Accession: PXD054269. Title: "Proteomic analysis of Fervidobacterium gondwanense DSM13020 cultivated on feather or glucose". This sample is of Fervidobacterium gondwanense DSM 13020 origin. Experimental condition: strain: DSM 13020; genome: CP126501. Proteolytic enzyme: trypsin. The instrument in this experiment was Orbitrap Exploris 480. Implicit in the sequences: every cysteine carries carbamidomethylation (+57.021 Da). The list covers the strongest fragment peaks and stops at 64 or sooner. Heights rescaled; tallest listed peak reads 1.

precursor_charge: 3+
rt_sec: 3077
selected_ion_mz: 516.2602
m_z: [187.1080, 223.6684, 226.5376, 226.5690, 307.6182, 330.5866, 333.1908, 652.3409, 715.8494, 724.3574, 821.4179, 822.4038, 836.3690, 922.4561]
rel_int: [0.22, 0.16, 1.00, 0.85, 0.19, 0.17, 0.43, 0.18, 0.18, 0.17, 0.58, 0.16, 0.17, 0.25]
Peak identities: [(333.1908, "y3 +SAR"), (724.3574, "y6 +YLD"), (821.4179, "y7 +P"), (922.4561, "y8 +T"), (187.1080, "b2 +VS"), (715.8494, "y13-NH3++")]
Candidate: VSGPFHTPYLDSAR
How sure: very likely
Other possibilities: -
Theoretical neutral mass: 1545.7576 Da; Precursor error: +0.8 ppm; Organism: Fervidobacterium gondwanense; Residues whose order the peaks leave open: V1-S2, G3-H6, Y9-D11, S12-R14